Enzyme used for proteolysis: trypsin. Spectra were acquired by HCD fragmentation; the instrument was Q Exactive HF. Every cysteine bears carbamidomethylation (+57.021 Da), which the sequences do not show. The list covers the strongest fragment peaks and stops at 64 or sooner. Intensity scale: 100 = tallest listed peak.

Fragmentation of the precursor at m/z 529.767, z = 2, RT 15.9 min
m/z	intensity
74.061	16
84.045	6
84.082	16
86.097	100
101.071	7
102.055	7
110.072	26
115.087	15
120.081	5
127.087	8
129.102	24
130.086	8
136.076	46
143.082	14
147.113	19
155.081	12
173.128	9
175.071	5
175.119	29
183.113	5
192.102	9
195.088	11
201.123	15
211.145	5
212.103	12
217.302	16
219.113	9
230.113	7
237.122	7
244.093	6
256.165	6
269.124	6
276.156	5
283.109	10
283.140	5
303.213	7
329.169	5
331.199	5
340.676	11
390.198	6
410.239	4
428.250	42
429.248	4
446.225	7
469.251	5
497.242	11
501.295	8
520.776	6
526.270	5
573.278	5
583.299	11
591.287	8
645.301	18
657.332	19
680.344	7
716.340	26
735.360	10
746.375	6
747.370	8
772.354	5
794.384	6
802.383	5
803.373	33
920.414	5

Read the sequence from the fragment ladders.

The precursor has m/z 529.767 and charge 2+, which gives a neutral mass of 1057.519 Da.

The y series goes from the C-terminus, and its starting value is water plus a proton (19.018):
y1 147.113: +128.095 = K
y3 331.199: +184.086 = possibly P + S
y4 428.250: +97.051 = P
y6 645.301: +217.051 = possibly C(+57.02) + G
y7 716.340: +71.039 = A
y8 803.373: +87.033 = S
Last y ion to MH+: 255.15 = possibly R + V

Reading the b ions from the N-terminus, with a proton (1.007) as the start:
b2 143.082: +142.075 = a mass that would fit A + A
b3 256.165: +113.083 = L/I

So far the sequence reads [gap 142.075]LSA[gap 217.051]P[gap 184.086]K, with masses in place of the unread parts. L is written for L/I.

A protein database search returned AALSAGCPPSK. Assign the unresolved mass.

142.075: AA, 142.074 by calculation
217.051: GC[+57.0215], 217.052 by calculation
184.086: PS, 184.085 by calculation
Whole peptide: calculated 1057.523 Da, measured 1057.519.

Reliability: 99%
Assigned peaks:
* 84.082 = imm. K-NH3
* 86.097 = imm. L/I
* 115.087 = a_2
* 129.102 = y_1-H2O
* 130.086 = y_1-NH3
* 143.082 = b_2
* 147.113 = y_1
* 256.165 = b_3
* 331.199 = y_3
* 410.239 = y_4-H2O
* 428.250 = y_4
* 645.301 = y_6
* 716.340 = y_7
* 803.373 = y_8